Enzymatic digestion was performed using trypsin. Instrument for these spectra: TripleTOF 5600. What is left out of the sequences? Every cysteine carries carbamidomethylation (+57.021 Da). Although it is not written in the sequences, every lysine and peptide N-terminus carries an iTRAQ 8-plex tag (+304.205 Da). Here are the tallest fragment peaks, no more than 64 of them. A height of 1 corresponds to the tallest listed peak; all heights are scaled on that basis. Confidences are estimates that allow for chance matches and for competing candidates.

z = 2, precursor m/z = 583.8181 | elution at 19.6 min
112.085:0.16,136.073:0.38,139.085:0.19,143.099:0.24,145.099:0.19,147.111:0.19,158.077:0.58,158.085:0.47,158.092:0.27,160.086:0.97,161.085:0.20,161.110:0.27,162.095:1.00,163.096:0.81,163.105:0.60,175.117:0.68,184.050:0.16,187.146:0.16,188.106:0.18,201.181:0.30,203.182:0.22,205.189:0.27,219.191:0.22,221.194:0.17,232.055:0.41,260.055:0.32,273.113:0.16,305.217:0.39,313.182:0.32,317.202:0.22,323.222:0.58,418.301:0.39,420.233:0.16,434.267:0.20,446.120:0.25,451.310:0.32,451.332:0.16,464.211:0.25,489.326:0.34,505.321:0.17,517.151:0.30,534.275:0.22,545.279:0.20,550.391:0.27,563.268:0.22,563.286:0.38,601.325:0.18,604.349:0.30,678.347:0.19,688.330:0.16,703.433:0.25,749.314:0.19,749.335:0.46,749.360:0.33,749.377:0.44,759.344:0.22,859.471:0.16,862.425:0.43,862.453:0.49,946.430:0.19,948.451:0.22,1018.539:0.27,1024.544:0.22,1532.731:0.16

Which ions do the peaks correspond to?
158.092: y1-NH3
175.117: y1
418.301: b1
464.211: y4
489.326: b2
563.286: y5
604.349: b3
703.433: b4
749.335: y7
859.471: b6-H2O

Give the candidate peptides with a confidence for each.
IADVSSDR
ID confidence: 95%